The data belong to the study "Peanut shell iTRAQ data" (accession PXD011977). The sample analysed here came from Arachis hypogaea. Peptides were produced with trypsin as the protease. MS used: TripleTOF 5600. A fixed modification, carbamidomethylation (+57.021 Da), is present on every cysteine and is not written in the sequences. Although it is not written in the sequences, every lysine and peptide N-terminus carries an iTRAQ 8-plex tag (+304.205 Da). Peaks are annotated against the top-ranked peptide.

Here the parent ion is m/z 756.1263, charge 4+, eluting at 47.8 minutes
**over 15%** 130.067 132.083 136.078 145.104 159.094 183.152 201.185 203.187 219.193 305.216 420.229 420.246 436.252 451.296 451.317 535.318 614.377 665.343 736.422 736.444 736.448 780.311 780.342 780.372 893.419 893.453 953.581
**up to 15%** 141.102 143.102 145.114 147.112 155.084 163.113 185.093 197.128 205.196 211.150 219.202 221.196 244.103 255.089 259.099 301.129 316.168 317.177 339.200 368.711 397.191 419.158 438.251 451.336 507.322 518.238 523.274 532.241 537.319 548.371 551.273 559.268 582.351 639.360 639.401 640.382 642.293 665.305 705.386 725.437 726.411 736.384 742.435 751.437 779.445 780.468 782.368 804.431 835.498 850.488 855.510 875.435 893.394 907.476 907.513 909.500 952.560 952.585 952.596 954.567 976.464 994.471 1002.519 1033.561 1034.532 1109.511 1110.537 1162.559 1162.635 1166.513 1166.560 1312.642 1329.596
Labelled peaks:
451.317 → y1
582.351 → y2
736.422 → y4
368.711 → y4^2
835.498 → y5
420.246 → b1
551.273 → b2
665.305 → b3
780.342 → b4
893.419 → b5
994.471 → b6
1109.511 → b7
1166.513 → b8
1329.596 → b9
875.435 → b5-18
976.464 → b6-18
523.274 → a2
136.078 → imm. Y
159.094 → imm. W
Candidate: DMNDITN(+0.98)GYLETTINWVPGMK
Conf.: high, 95%
Mods: deamidation on N7 | Error: -10.7 ppm | Share of listed intensity explained: 29% | Cleavages seen: 13 of 20 | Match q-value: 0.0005 | Stretches of unproven order: L10-W16, P18-G19